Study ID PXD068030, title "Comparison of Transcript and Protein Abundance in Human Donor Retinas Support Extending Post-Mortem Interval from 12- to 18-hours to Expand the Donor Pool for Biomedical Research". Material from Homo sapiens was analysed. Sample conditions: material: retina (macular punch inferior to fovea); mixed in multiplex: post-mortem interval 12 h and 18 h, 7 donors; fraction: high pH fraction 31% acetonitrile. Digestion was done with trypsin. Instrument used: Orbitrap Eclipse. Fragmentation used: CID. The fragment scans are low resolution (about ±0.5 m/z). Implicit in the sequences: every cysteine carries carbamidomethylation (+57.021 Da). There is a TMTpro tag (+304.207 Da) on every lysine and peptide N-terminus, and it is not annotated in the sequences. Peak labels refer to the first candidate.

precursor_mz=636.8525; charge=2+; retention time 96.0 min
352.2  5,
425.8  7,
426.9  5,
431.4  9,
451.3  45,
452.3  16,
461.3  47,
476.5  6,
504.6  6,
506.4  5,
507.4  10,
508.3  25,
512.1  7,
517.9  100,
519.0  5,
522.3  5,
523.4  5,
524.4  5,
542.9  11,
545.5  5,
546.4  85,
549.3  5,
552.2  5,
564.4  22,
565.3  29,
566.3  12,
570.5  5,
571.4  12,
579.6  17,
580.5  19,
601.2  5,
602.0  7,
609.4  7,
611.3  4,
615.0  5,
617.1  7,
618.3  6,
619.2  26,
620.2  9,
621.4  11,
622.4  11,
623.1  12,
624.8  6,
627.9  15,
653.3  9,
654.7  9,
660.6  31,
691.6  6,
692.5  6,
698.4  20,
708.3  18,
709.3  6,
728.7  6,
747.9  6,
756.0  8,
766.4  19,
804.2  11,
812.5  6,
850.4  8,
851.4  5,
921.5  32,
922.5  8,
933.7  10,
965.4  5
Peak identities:
- y(3), 352.2
- b(2), 565.3
- b(2) isotope, 566.3
- y(6), 611.3
- parent-H2O²⁺, 627.9
- y(7), 708.3
- y(7) isotope, 709.3
- b(5), 850.4
- b(5) isotope, 851.4
- b(6), 921.5
- b(6) isotope, 922.5
Proposed peptide: FLPGMAIGY (0.80) or another sequence or form (0.20)
Observed mass: 1271.690 Da